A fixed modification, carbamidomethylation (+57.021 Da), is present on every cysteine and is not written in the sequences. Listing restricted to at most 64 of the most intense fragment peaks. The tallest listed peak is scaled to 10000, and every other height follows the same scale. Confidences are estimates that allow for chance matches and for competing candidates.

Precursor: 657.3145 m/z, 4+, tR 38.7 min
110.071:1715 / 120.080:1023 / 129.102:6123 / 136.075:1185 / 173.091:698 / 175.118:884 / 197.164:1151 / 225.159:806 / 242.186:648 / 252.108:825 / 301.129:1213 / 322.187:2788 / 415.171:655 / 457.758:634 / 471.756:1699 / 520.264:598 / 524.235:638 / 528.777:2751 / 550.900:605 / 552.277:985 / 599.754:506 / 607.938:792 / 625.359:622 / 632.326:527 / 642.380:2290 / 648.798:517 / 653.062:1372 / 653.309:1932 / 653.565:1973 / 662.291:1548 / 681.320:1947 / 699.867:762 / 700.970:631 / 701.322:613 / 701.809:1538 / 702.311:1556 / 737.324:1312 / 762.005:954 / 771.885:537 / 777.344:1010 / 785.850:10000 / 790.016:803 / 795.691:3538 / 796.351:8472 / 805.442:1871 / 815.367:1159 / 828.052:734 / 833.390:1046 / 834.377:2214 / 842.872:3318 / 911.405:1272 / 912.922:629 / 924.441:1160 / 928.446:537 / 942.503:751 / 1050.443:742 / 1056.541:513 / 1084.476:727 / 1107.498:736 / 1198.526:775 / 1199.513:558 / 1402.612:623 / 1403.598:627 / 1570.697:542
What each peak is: 110.071 -> Imm-H, 120.080 -> Imm-F, 136.075 -> Imm-Y, 173.091 -> internal-TA, 175.118 -> y1, 225.159 -> b2-NH3, 242.186 -> b2, 252.108 -> internal-HN, 301.129 -> internal-YH, 322.187 -> y2, 415.171 -> internal-YHN, 471.756 -> b8++, 520.264 -> b9-NH3++, 524.235 -> y13+++, 528.777 -> b9++, 552.277 -> y4, 599.754 -> y9++, 607.938 -> y15+++, 625.359 -> b6-NH3, 632.326 -> b12-H2O++, 642.380 -> b6, 653.062 -> precursor-NH3++++, 653.309 -> precursor-NH3++++ isotope, 653.565 -> precursor-NH3++++ 2nd isotope, 662.291 -> y16+++, 681.320 -> y5, 701.809 -> y11++, 702.311 -> y11++ isotope, 737.324 -> y12++, 762.005 -> y19+++, 771.885 -> b14++, 777.344 -> y13-NH3++, 785.850 -> y13++, 795.691 -> y20+++, 796.351 -> y6, 805.442 -> b7, 833.390 -> y21+++, 842.872 -> y14++, 911.405 -> y15++, 924.441 -> y7, 942.503 -> b8, 1050.443 -> y17++, 1056.541 -> b9, 1084.476 -> y8, 1198.526 -> y9, 1402.612 -> y11, 1570.697 -> y13
Possible sequences: {"KLTALDYHNPAGFNCKDETEFR": "near certain"}
PTMs: only the fixed ones; Elemental formula: C115H172N32O37S; Backbone bonds with an ion: 18 of 21; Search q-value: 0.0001; Protein match: RNA transcription, translation and transport factor protein (RTRAF, Q9Y224); Organism: Homo sapiens; Neutral mass: 2625.229 Da; Order taken from the database: A4-L5, G12-F13, T19-E20

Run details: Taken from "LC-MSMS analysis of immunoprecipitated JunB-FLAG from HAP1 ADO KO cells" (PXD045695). The biological source of the sample is Homo sapiens. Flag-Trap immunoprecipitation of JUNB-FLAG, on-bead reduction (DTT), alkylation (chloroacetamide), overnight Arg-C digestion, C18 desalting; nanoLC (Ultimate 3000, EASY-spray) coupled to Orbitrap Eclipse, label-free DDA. Sample details: strain: HAP1; material: cells; genotype: ADO knockout, transfected with JUNB-FLAG plasmid; health: chronic myelogenous leukemia derived cell line; treatment: non-targeting control siRNA; dose: 25 nM siRNA; medium: IMDM; extract: JUNB-FLAG immunoprecipitation (Flag-Trap), Arg-C digest. For these measurements the instrument was Orbitrap Eclipse and fragmentation was done by HCD.